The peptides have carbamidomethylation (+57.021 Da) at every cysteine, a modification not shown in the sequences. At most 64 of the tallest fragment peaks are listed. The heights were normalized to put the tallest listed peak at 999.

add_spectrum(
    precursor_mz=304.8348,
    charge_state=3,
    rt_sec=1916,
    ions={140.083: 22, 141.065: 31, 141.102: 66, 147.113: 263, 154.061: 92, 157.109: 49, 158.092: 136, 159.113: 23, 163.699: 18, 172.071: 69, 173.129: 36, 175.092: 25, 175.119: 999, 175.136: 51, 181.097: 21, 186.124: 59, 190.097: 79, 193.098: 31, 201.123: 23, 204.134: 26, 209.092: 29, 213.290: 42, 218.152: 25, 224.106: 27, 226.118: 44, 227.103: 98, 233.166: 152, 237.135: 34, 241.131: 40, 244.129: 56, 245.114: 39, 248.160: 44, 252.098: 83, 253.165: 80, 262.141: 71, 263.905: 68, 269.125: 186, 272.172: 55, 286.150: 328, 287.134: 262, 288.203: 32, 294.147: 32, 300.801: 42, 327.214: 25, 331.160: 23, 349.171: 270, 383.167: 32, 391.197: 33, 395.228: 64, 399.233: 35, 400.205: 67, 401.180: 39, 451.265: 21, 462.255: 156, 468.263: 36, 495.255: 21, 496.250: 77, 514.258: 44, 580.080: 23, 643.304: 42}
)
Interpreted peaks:
- 157.109: y1-H2O
- 158.092: y1-NH3
- 175.119: y1
- 253.165: b2-NH3
- 286.150: y2-H2O
- 287.134: y2-NH3
- 383.167: int RED(-h2o)
- 391.197: y6-H2O++
- 399.233: b3
- 400.205: y6++
- 496.250: b4
- 514.258: y4
- 643.304: y5
ID: LRED(-h2o)LER
Match confidence: moderate
Alternative assignments: LREDLE(-h2o)R [very weak]
These differ only in where the modification sits.
Observed mass: 911.483 Da

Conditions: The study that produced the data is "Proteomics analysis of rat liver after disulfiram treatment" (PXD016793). Taxonomy: Rattus norvegicus. Sample conditions: strain: Sprague-Dawley; material: liver; treatment: none (standard diet alone); dose: 0 mg/kg body weight; medium: standard diet; time: 12 weeks. The proteins had been digested by trypsin. The instrument in this experiment was Q Exactive; ions were fragmented by HCD.